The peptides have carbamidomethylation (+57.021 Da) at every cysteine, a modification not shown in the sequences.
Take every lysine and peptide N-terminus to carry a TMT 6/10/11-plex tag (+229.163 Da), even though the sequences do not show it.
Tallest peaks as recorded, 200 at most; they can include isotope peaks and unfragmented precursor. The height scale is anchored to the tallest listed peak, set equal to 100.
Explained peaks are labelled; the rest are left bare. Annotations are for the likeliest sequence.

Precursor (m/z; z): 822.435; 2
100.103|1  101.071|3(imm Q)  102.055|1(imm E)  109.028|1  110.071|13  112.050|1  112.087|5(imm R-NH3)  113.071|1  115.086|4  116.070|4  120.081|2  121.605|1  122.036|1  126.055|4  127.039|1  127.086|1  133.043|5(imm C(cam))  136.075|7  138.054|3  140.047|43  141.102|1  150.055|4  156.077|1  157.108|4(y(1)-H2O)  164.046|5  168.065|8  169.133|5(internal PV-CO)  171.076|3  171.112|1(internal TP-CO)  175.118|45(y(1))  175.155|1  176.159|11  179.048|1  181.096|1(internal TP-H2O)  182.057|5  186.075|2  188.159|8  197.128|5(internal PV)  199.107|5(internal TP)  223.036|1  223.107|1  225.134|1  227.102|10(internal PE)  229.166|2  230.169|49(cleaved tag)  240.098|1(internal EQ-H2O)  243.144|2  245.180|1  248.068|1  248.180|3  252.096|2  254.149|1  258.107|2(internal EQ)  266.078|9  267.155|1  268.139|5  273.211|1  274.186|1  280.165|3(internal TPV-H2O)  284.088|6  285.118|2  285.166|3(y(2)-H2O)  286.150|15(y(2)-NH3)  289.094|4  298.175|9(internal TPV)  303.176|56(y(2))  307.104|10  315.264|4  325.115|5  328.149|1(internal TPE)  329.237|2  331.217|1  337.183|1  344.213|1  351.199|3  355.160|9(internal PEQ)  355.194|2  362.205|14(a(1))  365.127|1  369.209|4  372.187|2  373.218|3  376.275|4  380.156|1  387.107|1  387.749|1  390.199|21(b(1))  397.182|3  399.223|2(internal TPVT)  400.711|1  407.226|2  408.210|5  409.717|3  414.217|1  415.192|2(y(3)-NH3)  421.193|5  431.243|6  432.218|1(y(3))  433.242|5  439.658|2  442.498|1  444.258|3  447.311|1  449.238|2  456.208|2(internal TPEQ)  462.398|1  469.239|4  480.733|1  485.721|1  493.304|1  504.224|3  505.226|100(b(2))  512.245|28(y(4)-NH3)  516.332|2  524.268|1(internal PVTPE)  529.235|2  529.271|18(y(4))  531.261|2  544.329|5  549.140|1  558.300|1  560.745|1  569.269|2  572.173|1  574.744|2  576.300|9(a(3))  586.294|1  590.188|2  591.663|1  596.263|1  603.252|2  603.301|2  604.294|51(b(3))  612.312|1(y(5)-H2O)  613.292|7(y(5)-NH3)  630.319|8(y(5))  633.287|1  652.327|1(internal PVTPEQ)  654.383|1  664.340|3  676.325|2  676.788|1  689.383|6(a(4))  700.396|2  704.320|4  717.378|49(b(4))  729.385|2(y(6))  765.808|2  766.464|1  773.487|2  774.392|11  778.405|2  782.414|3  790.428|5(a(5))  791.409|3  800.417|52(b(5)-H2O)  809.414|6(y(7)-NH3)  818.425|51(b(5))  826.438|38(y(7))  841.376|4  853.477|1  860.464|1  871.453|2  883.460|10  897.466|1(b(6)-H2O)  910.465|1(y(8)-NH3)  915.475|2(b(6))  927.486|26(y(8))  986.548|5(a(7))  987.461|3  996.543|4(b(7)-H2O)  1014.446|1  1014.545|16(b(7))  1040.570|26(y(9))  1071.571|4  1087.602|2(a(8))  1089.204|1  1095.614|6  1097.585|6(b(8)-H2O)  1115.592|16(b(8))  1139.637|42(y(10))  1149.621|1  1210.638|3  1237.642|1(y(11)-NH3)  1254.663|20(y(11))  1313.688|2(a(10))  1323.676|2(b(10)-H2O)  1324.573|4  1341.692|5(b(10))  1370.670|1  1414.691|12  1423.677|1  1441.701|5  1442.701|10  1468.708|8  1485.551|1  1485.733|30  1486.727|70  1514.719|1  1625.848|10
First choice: CDVITPVTPEQR
Estimated confidence: 0.99
Matched intensity: 62%; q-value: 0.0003; Taxon: Nematostella vectensis; Residues the ladder does not order: none

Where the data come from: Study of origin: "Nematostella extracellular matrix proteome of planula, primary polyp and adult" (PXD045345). The biological source of the sample is Nematostella vectensis. Mesoglea decellularized with N-lauryl-sarcosinate and water washes; proteins solubilized in 1 M DTT at 90 °C, TCA precipitated, SP3 trypsin digestion, TMT10plex labelling pooled as TMT9plex, offline high pH RP fractionation, LC-MS/MS on Q Exactive. Recorded for this sample: material: decellularized mesoglea (extracellular matrix). The digestion used trypsin. The peptides were measured on Q Exactive.